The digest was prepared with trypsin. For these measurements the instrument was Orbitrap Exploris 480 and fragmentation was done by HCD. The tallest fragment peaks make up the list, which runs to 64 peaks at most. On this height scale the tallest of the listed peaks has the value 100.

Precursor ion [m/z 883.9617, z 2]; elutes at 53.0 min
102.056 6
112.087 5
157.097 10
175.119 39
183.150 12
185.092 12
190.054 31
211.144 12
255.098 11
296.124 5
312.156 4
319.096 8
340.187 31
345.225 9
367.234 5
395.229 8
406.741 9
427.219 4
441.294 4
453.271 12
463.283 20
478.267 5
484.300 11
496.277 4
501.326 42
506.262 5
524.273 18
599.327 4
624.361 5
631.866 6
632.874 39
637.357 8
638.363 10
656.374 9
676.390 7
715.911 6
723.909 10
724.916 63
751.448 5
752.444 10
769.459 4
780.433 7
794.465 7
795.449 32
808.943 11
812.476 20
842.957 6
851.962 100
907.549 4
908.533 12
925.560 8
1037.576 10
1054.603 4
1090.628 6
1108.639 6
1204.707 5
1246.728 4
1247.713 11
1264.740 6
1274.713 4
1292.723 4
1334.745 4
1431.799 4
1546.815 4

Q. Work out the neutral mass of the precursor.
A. Computed: 1765.909 Da. Method: (m/z − 1.00728) × 2.

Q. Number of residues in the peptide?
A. The peptide is 15 residues long.

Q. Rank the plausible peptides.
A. (+42.01)-M(+15.99)EPSPLELPVDAVRR
Reliability: almost certain, 99%

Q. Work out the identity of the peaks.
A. 102.056: imm. E, 112.087: imm. R-NH3, 157.097: internal-PS-CO, 175.119: y1, 183.150: internal-PL-CO, 185.092: internal-PS, 190.054: b1, 211.144: internal-PL, 255.098: b2-CH4SO, 312.156: internal-PVD, 319.096: b2, 340.187: internal-PLE, 395.229: internal-PSPL, 406.741: y7++, 427.219: internal-SPLE, 453.271: internal-PLEL, 463.283: y8++, 484.300: y4-NH3, 501.326: y4, 524.273: internal-PSPLE, 599.327: y5-NH3, 624.361: y11-NH3++, 632.874: y11++, 637.357: internal-PSPLEL, 638.363: internal-PVDAVR, 676.390: y12++, 715.911: y13-H2O++, 724.916: y13++, 780.433: y14-H2O++, 794.465: y7-H2O, 795.449: y7-NH3, 812.476: y7, 851.962: prec-CH4SO++, 907.549: y8-H2O, 908.533: y8-NH3, 925.560: y8, 1037.576: y9-NH3, 1054.603: y9, 1246.728: y11-H2O, 1247.713: y11-NH3, 1264.740: y11, 1334.745: y12-NH3, 1431.799: y13-NH3